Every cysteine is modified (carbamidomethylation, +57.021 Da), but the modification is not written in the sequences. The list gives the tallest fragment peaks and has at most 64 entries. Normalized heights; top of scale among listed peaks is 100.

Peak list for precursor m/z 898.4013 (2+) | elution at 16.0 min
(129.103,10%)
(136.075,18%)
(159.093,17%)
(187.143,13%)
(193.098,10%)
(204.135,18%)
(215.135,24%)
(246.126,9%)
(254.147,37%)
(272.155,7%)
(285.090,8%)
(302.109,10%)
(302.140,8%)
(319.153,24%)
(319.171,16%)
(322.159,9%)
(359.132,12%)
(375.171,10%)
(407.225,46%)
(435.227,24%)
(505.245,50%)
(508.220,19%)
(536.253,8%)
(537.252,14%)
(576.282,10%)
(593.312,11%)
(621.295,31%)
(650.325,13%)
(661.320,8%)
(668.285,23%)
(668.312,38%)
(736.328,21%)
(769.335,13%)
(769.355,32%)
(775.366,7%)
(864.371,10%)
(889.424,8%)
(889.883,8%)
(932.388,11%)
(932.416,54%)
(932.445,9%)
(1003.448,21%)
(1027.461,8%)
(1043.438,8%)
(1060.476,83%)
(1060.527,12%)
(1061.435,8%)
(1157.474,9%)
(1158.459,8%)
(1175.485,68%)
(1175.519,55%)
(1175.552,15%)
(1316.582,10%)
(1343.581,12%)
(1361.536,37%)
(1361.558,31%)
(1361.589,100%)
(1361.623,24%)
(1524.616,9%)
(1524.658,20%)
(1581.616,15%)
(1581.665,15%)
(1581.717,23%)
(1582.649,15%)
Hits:
* LTGYWDGAYTYWDGK, probability 99%
PTMs: none
Chemical formula: C86H110N18O25
Calculated mass: 1794.7890 Da
Error: -0.5 ppm
Intensity explained: 59%
Backbone bonds with an ion: 11 of 14
Order taken from the database: L1-T2, W12-D13, G14-K15
Annotated peaks:
(129.103,10%) "y1-18"
(136.075,18%) "Imm-Y"
(159.093,17%) "Imm-W"
(187.143,13%) "a2"
(193.098,10%) "unassigned"
(204.135,18%) "y2"
(215.135,24%) "b2"
(246.126,9%) "unassigned"
(254.147,37%) "b3-18"
(272.155,7%) "unassigned"
(285.090,8%) "unassigned"
(302.109,10%) "unassigned"
(302.140,8%) "y3-17"
(319.153,24%) "unassigned"
(319.171,16%) "unassigned"
(322.159,9%) "unassigned"
(359.132,12%) "unassigned"
(375.171,10%) "unassigned"
(407.225,46%) "unassigned"
(435.227,24%) "b4"
(505.245,50%) "y4"
(508.220,19%) "TGYW internal"
(536.253,8%) "unassigned"
(537.252,14%) "unassigned"
(576.282,10%) "unassigned"
(593.312,11%) "a5"
(621.295,31%) "b5"
(650.325,13%) "unassigned"
(661.320,8%) "unassigned"
(668.285,23%) "unassigned"
(668.312,38%) "y5"
(736.328,21%) "b6"
(769.335,13%) "unassigned"
(769.355,32%) "y6"
(775.366,7%) "unassigned"
(864.371,10%) "unassigned"
(889.424,8%) "unassigned"
(889.883,8%) "prec-17(2+)"
(932.388,11%) "unassigned"
(932.416,54%) "y7"
(932.445,9%) "unassigned"
(1003.448,21%) "y8"
(1027.461,8%) "b9"
(1043.438,8%) "y9-17"
(1060.476,83%) "y9"
(1060.527,12%) "unassigned"
(1061.435,8%) "unassigned"
(1157.474,9%) "y10-18"
(1158.459,8%) "y10-17"
(1175.485,68%) "y10"
(1175.519,55%) "unassigned"
(1175.552,15%) "unassigned"
(1316.582,10%) "unassigned"
(1343.581,12%) "y11-18"
(1361.536,37%) "unassigned"
(1361.558,31%) "unassigned"
(1361.589,100%) "y11"
(1361.623,24%) "unassigned"
(1524.616,9%) "unassigned"
(1524.658,20%) "y12"
(1581.616,15%) "unassigned"
(1581.665,15%) "y13"
(1581.717,23%) "unassigned"
(1582.649,15%) "unassigned"

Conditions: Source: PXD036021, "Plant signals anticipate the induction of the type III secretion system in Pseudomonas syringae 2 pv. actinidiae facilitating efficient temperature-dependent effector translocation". Organism of origin: Pseudomonas syringae. Secretome of Pseudomonas syringae pv. actinidiae biovar 3 was compared after 24 h in hrp-inducing minimal medium with or without kiwifruit or tomato leaf extract. The study asks how plant signals and temperature affect type III secretion and protein secretion. The sample: material: culture supernatant (secretome); medium: hrp-inducing minimal medium (HIM). The protease here was trypsin. The instrument was TripleTOF 5600.